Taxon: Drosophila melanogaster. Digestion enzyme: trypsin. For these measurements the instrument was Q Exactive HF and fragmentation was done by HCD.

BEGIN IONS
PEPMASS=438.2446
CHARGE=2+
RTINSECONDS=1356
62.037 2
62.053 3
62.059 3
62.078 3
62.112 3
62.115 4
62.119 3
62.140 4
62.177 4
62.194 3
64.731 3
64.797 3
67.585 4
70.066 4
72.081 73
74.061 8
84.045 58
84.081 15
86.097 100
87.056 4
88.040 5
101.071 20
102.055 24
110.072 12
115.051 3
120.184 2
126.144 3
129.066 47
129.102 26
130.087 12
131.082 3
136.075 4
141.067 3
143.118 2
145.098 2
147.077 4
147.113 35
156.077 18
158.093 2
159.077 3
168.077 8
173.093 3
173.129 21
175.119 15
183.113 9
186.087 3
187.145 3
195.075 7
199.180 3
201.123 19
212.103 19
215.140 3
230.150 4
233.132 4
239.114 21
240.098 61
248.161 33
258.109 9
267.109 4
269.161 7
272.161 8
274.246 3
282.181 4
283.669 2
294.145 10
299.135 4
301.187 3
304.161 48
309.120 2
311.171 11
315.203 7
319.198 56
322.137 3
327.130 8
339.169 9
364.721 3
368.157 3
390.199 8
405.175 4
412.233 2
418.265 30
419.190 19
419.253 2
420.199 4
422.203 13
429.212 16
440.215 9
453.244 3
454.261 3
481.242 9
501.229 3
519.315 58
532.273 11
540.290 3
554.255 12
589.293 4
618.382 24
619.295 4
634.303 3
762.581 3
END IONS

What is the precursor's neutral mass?
874.475 Da. Working: subtract the proton mass 1.00728 from the m/z, then multiply by 2.

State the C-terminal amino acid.
Residue: lysine (K).

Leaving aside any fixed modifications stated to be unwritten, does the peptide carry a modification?
Negative.

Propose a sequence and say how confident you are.
EQVTVATK
Certainty: 99%

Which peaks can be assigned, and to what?
immonium V: 72.081
immonium T: 74.061
immonium E-H2O: 84.045
immonium K-NH3: 84.081
immonium Q: 101.071
a1: 102.055
y1-H2O: 129.102
y1-NH3: 130.087
y1: 147.113
y4-NH3^2: 201.123
y2-H2O: 230.150
b2-H2O: 240.098
y2: 248.161
b2: 258.109
TVA internal: 272.161
y3-H2O: 301.187
y3: 319.198
b3-H2O: 339.169
y7-H2O^2: 364.721
y4: 418.265
b4-H2O: 440.215
y5: 519.315
y6: 618.382